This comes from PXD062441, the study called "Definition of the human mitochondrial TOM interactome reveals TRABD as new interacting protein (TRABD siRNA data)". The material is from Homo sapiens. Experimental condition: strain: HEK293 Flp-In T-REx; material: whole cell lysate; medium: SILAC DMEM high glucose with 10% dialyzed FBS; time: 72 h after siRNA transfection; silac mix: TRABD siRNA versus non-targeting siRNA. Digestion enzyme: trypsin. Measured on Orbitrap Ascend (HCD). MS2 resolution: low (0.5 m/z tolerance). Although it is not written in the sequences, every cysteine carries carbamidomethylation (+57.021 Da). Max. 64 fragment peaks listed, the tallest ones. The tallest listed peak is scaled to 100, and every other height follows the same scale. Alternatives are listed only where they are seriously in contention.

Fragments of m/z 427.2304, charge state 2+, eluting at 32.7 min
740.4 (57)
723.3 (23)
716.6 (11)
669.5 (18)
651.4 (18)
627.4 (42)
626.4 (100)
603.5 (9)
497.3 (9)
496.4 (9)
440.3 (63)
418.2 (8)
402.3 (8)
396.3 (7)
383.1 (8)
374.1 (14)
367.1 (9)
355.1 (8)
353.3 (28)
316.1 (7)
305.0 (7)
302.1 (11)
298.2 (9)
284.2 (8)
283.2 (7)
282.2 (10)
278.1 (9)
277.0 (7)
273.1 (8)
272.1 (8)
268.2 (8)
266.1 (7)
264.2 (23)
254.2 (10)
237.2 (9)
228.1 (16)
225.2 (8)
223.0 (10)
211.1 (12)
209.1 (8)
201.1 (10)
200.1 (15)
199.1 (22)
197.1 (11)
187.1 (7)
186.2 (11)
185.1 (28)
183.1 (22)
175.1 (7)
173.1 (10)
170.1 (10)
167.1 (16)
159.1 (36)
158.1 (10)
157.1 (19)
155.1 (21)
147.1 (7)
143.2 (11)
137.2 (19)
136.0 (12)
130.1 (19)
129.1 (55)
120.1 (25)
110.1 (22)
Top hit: LNWSAPR[+10.0083]
Confidence in the match: 99%
Next best: none
Mods: a heavy SILAC label on R7; Chemical formula: C32[13C]6H58N8[15N]4O10; Matched intensity: 45%; Backbone bonds with an ion: 6 of 6; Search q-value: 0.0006; Protein match: Translation initiation factor eIF2 assembly protein (CDC123, O75794); Measured neutral mass: 852.446 Da
Assigned peaks: {"imm(W)": 159.1, "y1": 185.1, "b2-17": 211.1, "b2": 228.1, "y2-18": 264.2, "y2": 282.2, "y3": 353.3, "b3-18": 396.3, "precursor-18^2": 418.2, "y4": 440.3, "y5": 626.4, "y5 M+1": 627.4, "b6-18": 651.4, "b6": 669.5, "y6-17": 723.3, "y6": 740.4}